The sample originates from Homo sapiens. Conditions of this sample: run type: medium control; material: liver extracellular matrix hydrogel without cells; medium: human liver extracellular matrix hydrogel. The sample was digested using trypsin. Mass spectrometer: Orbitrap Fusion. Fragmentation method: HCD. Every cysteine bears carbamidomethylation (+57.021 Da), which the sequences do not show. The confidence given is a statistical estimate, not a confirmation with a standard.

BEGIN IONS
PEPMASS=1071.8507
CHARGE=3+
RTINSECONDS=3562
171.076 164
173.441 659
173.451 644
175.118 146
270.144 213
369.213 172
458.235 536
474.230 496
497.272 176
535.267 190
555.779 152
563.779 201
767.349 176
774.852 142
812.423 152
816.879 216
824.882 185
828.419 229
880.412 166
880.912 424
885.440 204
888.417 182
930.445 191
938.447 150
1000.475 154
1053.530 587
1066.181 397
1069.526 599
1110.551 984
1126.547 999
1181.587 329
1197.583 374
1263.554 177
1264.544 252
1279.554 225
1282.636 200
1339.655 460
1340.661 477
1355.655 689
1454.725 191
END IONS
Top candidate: GPSGPP(ox)GPDGNKGEP(ox)GVVGAVGTAGPSGPSGLP(ox)GER (very low); or GP(ox)SGPP(ox)GPDGNKGEPGVVGAVGTAGPSGPSGLP(ox)GER (very low); or GP(ox)SGPPGPDGNKGEP(ox)GVVGAVGTAGPSGPSGLP(ox)GER (very low)
The doubt is over which residue is modified.
Neutral mass: 3212.530 Da
Annotation (top candidate):
y1: 175.118
y4: 474.230
y8: 828.419
y9: 885.440
y11: 1069.526
y11²⁺: 535.267
y12: 1126.547
y12²⁺: 563.779
y13: 1197.583
y15: 1355.655
y16: 1454.725
b14: 1263.554
b20²⁺: 880.412
y26-NH3²⁺: 1181.587
b23-NH3²⁺: 1000.475
prec-NH3³⁺: 1066.181
int(P(ox)G): 171.076
int(P(ox)GV): 270.144
int(P(ox)GVV): 369.213
int(P(ox)GVVGA): 497.272